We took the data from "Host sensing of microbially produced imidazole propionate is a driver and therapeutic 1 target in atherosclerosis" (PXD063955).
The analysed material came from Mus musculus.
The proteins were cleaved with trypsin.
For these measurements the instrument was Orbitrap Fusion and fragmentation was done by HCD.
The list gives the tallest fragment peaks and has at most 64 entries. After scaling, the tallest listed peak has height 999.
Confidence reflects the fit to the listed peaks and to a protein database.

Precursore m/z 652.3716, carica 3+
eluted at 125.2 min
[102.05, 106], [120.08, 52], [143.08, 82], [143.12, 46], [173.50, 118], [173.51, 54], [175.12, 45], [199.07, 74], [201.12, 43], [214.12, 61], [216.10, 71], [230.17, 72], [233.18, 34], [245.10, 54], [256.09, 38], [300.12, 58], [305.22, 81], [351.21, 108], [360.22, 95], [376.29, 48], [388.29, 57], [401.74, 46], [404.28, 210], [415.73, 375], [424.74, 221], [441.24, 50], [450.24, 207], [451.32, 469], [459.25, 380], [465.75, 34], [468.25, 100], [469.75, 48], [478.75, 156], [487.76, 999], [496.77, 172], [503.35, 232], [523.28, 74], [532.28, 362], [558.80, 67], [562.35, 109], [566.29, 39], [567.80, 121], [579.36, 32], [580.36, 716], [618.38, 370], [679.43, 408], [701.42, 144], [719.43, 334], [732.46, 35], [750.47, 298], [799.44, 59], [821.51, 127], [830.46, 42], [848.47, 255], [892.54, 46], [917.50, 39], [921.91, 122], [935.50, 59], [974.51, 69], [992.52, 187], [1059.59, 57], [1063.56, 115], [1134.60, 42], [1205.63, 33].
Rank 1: [TMTpro]-VVDTESGAAAAVEK[TMTpro] [almost certain]
Modified residues: a TMTpro tag on the N-terminus and a TMTpro tag on K14; Elemental formula: C72[13C]14H145N17[15N]4O29; Calculated mass: 1954.0868 Da; Precursor error: +3.1 ppm; Intensity explained: 51%; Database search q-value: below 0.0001; From protein: DNA (cytosine-5)-methyltransferase 1 (Dnmt1, P13864); Neutral mass: 1954.093 Da; Order not shown by the fragments: none
Assignments: imm E at 102.05, int(AA) at 143.08, int(AAA) at 214.12, int(SGA) at 216.10, intact tag at 305.22, a(1) at 376.29, b(1) at 404.28, y(1) at 451.32, b(2) at 503.35, y(2)-H2O at 562.35, y(2) at 580.36, b(3) at 618.38, y(3) at 679.43, b(4)-H2O at 701.42, b(4) at 719.43, y(4)-H2O at 732.46, y(4) at 750.47, y(5) at 821.51, b(5)-H2O at 830.46, b(5) at 848.47, y(6) at 892.54, b(6)-H2O at 917.50, b(6) at 935.50, b(7)-H2O at 974.51, b(7) at 992.52, b(8) at 1063.56, b(9) at 1134.60, b(10) at 1205.63